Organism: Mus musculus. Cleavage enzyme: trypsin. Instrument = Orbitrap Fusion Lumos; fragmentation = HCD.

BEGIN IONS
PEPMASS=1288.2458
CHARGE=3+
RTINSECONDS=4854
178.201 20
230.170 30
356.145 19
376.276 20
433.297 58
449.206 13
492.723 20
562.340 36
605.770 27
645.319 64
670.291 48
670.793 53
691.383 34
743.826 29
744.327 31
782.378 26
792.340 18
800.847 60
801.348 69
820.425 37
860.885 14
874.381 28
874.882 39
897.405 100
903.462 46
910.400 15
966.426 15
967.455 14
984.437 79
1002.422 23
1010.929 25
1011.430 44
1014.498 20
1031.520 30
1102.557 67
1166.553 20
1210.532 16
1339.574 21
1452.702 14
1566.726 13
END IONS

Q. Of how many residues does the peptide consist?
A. It has 28 residues.

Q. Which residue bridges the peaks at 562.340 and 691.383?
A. The separation is 129.043, consistent with glutamate (E) at residue mass 129.043.

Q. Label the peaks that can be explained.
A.
376.276 → y1
433.297 → y2
562.340 → y3
691.383 → y4
820.425 → y5
967.455 → y6
1166.553 → y8
645.319 → b3
782.378 → b4
897.405 → b5
449.206 → b5(2+)
984.437 → b6
492.723 → b6(2+)
1210.532 → b8
605.770 → b8(2+)
1339.574 → b9
670.291 → b9(2+)
743.826 → b10(2+)
800.847 → b11(2+)
874.381 → b12(2+)
1010.929 → b15(2+)
903.462 → y6-64
1031.520 → y7-64
1102.557 → y8-64
1566.726 → y11-64
966.426 → b6-18
792.340 → b11-17(2+)
1002.422 → b15-17(2+)
356.145 → PEE internal
230.170 → whole tag
670.793 → b9(2+)+i
744.327 → b10(2+)+i
801.348 → b11(2+)+i
874.882 → b12(2+)+i
1011.430 → b15(2+)+i

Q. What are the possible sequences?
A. {"[TMT6plex]-WNDHDSPEEFNFASDVLDYWAQM[Oxidation]EEEGK[TMT6plex]": "99%"}

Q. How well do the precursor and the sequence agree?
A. The theoretical m/z is 1288.2455, which gives an error of +0.2 ppm.